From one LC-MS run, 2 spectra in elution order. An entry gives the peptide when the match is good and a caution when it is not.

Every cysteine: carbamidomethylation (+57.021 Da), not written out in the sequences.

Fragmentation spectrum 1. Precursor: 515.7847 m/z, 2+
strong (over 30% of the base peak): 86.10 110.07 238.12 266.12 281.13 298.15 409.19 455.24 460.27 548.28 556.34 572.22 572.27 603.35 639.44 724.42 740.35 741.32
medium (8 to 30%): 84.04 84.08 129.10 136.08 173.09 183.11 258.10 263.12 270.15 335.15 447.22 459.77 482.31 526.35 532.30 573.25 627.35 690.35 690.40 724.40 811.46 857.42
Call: no reliable match

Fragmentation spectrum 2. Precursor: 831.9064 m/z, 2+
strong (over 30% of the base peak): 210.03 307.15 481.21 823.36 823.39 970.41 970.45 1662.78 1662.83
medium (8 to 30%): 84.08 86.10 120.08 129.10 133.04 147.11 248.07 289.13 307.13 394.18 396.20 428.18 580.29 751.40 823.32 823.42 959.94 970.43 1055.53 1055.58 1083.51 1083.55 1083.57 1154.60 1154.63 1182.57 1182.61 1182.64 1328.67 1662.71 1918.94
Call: CSIKERMLYSSCK with an M+1 precursor 90%
PTMs: only the fixed ones
Ion assignments:
  86.10 imm. L/I
  129.10 y1-H2O
  133.04 a1
  147.11 y1
  248.07 b2
  289.13 y2-H2O
  307.15 y2
  394.18 y3
  481.21 y4
  751.40 y12^2
  823.36 prec-NH3^2

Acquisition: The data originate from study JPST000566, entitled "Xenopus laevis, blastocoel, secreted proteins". The sample comes from Xenopus laevis. Peptides were produced with trypsin as the protease. Fragment tolerance: 0.5 m/z.